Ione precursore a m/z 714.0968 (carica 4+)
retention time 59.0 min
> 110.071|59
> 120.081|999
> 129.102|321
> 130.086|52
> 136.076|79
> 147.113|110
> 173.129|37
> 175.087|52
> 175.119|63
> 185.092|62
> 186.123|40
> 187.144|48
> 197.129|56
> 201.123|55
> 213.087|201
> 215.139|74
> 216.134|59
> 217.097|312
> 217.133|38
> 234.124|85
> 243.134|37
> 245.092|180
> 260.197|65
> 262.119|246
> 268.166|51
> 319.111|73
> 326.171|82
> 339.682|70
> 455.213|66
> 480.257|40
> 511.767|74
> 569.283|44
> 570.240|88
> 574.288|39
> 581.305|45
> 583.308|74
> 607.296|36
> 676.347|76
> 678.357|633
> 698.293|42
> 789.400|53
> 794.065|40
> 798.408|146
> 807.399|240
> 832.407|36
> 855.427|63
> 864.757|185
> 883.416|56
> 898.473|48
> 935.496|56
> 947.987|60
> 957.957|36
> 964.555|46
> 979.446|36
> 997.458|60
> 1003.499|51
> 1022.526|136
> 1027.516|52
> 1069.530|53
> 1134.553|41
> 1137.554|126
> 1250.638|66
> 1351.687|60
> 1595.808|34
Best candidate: FNPDLEDQGKNPFTLDSKEPTASFR, probability 99%
Mods: none
Elemental formula: C126H189N33O43
Mass error: -1.3 ppm
Bonds covered: 17 of 24
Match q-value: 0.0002
Measured neutral mass: 2852.358 Da
Fragment annotation: {"120.081": "immonium F", "678.357": "y6", "262.119": "b2", "807.399": "y7", "213.087": "int(PD)", "864.757": "y23³⁺", "245.092": "b2-NH3", "798.408": "y14²⁺", "1022.526": "y9", "1137.554": "y10", "570.240": "int(PDLED)", "234.124": "a2", "326.171": "int(PDL)", "676.347": "y12²⁺", "511.767": "y9²⁺", "215.139": "int(TL)", "339.682": "y6²⁺", "455.213": "int(PDLE)", "1250.638": "y11", "175.119": "y1", "855.427": "y15²⁺", "185.092": "int(PD-CO)", "947.987": "y17²⁺", "1351.687": "y12", "216.134": "int(SK)", "935.496": "y8", "197.129": "int(TL-H2O)", "1069.530": "y19²⁺", "1003.499": "y18-NH3²⁺", "187.144": "int(TL-CO)", "581.305": "y5", "569.283": "y10²⁺", "480.257": "y4", "794.065": "y21³⁺", "186.123": "int(GK)", "574.288": "int(PFTLD)", "243.134": "int(LE)", "832.407": "y22³⁺", "1595.808": "y14"}

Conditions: The enzyme used for digestion was trypsin. The fragmentation method was HCD, and the measurements were made on Orbitrap Exploris 480.